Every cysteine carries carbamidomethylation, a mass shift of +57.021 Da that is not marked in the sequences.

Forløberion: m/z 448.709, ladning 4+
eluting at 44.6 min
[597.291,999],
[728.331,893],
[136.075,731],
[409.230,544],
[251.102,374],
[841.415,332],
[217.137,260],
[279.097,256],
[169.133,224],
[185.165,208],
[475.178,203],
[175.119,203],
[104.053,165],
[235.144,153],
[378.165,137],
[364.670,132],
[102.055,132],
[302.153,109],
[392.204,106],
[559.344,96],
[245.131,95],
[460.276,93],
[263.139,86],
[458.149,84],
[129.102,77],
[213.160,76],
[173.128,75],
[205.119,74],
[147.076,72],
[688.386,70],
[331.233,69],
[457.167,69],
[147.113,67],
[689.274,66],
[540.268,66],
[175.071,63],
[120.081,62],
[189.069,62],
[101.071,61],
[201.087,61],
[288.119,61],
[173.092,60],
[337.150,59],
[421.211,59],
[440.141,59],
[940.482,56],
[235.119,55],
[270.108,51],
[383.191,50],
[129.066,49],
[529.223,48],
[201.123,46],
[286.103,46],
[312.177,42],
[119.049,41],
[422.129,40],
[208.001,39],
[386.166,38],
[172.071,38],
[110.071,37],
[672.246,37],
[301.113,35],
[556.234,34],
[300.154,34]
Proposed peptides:
  SSENGVDYVIMGMPHR (99%)
PTMs: none
Elemental formula: C75H118N22O25S2
Calculated monoisotopic mass: 1790.8080 Da
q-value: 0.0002
Protein match: 2-oxoglutarate dehydrogenase complex component E1 (OGDH, Q02218)
Protein positions: 297-312
Species: Homo sapiens
Fragment assignments:
[597.291,999] y5,
[728.331,893] y6,
[136.075,731] immonium Y,
[409.230,544] y3,
[251.102,374] internal-DY-28,
[841.415,332] y7,
[217.137,260] internal-IM-28,
[279.097,256] internal-DY,
[169.133,224] unassigned,
[185.165,208] internal-VI-28,
[475.178,203] b5,
[175.119,203] y1,
[104.053,165] immonium M,
[235.144,153] internal-YV-28,
[378.165,137] internal-VDY,
[364.670,132] y6(2+),
[102.055,132] immonium E,
[302.153,109] internal-IMG,
[392.204,106] y3-17,
[559.344,96] unassigned,
[245.131,95] internal-IM,
[460.276,93] unassigned,
[263.139,86] internal-YV,
[458.149,84] b5-17,
[129.102,77] unassigned,
[213.160,76] internal-VI,
[173.128,75] unassigned,
[205.119,74] y3(2+),
[147.076,72] a2,
[688.386,70] unassigned,
[331.233,69] unassigned,
[457.167,69] b5-18,
[147.113,67] unassigned,
[689.274,66] b7,
[540.268,66] y4,
[175.071,63] b2,
[120.081,62] unassigned,
[189.069,62] internal-MG,
[101.071,61] unassigned,
[201.087,61] unassigned,
[288.119,61] unassigned,
[173.092,60] unassigned,
[337.150,59] unassigned,
[421.211,59] y7(2+),
[440.141,59] unassigned,
[940.482,56] y8,
[235.119,55] internal-PH,
[270.108,51] unassigned,
[383.191,50] unassigned,
[129.066,49] unassigned,
[529.223,48] unassigned,
[201.123,46] unassigned,
[286.103,46] b3-18,
[312.177,42] y2,
[119.049,41] unassigned,
[422.129,40] unassigned,
[208.001,39] unassigned,
[386.166,38] internal-NGVD,
[172.071,38] internal-NG,
[110.071,37] immonium H,
[672.246,37] b7-17,
[301.113,35] internal-ENG,
[556.234,34] b6-18,
[300.154,34] unassigned

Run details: Organism(s): Homo sapiens. The sample: material: right atrium biopsy; clinical group: mitral valve regurgitation; fraction: 3. Digest: trypsin. Which instrument and fragmentation? Q Exactive and HCD.